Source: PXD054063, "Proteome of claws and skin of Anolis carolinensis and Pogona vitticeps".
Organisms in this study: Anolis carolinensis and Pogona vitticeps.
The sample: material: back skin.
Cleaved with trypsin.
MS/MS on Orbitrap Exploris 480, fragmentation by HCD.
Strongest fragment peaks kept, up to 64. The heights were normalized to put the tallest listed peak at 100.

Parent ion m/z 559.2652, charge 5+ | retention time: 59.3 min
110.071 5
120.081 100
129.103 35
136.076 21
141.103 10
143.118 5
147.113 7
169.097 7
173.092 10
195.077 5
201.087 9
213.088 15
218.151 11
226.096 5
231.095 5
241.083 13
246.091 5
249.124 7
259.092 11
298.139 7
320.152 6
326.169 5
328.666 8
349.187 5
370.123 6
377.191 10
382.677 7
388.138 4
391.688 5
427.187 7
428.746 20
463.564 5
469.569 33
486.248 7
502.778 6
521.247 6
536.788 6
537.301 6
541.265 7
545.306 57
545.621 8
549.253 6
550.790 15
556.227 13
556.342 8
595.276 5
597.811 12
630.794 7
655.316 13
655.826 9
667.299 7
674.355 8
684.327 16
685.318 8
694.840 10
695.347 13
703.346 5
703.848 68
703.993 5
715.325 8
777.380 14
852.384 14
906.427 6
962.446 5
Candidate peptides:
- YKMNFPAEEEFPDLTKHNN[Deamidated]HMAK - low
- YKMNFPAEEEFPDLTKHN[Deamidated]NHMAK - low
The fragments leave the site open.
From protein: Creatine kinase M-type (CKM, A0A6J0T6F6); Position in protein: 10-32; Observed mass: 2791.290 Da
Explained peaks under the best match:
  120.08 imm. F
  703.85 y12++
  129.10 y1-H2O
  469.57 y12+++
  136.08 imm. Y
  684.33 b5
  213.09 int(PD)
  852.38 y7
  777.38 y13++
  241.08 int(EE-H2O)
  655.32 y11++
  556.23 int(PAEEE)
  695.35 y12-H2O++ iso1
  597.81 y10++
  218.15 y2
  259.09 int(EE)
  173.09 int(AE-CO)
  694.84 y12-H2O++
  141.10 int(PA-CO)
  201.09 int(AE)
  715.33 y6
  667.30 b5-NH3
  169.10 int(PA)
  147.11 y1
  486.25 y4
  541.27 y9++
  298.14 int(PAE)
  382.68 b6-NH3++
  427.19 int(PAEE)
  906.43 y15++
  370.12 int(EEE-H2O)
  110.07 imm. H
  326.17 int(PDL)
  962.45 b16-NH3++
  349.19 y3
  246.09 int(MN)
  388.14 int(EEE)